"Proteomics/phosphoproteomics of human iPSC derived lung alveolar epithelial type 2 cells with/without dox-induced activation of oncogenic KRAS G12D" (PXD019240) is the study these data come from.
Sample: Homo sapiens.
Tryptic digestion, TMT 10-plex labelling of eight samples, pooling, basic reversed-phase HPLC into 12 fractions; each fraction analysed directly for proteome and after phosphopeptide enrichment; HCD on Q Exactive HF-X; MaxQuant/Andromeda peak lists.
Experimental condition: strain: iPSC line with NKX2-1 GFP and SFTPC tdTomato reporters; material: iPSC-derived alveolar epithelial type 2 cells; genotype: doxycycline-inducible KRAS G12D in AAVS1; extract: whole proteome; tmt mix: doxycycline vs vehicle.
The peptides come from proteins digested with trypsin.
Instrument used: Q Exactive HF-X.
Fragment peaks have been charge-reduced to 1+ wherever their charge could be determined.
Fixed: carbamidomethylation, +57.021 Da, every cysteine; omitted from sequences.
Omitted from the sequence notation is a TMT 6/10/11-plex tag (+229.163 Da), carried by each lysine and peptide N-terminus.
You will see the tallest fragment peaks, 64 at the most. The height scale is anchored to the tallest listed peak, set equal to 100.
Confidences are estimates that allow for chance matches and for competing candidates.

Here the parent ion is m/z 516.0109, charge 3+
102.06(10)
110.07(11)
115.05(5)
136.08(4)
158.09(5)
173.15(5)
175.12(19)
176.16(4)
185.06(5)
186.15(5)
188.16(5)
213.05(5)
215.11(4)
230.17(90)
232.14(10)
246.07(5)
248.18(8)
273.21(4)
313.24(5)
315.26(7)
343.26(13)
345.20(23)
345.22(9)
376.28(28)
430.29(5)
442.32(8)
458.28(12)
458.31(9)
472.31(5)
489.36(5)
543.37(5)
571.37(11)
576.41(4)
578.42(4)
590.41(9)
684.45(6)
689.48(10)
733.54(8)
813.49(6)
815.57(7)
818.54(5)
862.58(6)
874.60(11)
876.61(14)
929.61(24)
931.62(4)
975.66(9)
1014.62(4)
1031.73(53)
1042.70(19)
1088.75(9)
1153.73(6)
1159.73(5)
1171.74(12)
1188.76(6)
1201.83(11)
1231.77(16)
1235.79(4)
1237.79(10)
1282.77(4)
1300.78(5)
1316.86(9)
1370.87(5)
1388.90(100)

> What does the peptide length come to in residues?
7 residues long.

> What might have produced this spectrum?
DILLEKK
Estimated confidence: good
Next best: IVELEKK (speculative)
Another sequence also explains some of the peaks.

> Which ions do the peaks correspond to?
| m/z | ion |
|---|---|
| 376.28 | y1+ |
| 733.54 | y2+ |
| 862.58 | y3+ |
| 975.66 | y4+ |
| 1088.75 | y5+ |
| 1201.83 | y6+ |
| 345.20 | b1+ |
| 458.28 | b2+ |
| 571.37 | b3+ |
| 684.45 | b4+ |
| 813.49 | b5+ |
| 1153.73 | b6-NH3+ |
| 430.29 | a2+ |
| 543.37 | a3+ |
| 102.06 | immonium E |
| 230.17 | cleaved tag |

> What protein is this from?
Mannosyl-oligosaccharide 1,2-alpha-mannosidase IA (MAN1A1, P33908), residues 149 to 155.

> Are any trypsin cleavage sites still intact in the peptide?
1, located after K6.